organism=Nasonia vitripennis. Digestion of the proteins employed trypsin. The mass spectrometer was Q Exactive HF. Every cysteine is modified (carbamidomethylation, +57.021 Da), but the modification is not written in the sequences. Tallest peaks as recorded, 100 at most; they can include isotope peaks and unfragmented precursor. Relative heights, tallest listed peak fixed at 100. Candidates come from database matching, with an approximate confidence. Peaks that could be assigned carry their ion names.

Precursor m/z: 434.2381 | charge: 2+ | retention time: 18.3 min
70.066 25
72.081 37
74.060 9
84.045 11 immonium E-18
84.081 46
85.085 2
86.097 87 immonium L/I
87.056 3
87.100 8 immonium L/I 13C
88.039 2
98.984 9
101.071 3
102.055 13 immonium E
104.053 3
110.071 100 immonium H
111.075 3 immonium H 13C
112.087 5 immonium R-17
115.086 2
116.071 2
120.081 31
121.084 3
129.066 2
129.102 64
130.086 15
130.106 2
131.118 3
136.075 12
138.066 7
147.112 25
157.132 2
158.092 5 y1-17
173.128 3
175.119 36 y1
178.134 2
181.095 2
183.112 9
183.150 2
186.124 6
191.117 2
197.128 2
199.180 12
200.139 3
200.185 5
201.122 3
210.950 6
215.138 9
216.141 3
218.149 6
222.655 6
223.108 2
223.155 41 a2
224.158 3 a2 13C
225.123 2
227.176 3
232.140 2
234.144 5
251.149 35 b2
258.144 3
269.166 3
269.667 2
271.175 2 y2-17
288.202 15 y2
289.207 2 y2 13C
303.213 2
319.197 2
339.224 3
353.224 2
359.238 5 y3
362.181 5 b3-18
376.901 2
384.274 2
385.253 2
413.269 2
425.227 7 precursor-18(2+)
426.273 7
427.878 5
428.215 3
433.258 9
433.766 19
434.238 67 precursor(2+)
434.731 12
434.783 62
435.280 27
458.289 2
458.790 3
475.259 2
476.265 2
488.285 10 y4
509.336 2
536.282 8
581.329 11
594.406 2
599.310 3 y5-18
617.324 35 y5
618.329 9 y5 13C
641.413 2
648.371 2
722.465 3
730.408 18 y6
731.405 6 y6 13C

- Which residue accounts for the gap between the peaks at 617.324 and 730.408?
  Observed difference: 113.084. Matching residue: leucine or isoleucine (L/I). Residue mass: 113.084.

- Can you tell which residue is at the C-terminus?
  The residue is arginine (R).

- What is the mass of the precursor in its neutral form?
  866.462 Da, obtained as 2 × (m/z − 1.00728).

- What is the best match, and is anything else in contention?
  #1 HLEEALR - 0.99

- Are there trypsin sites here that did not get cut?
  It has none.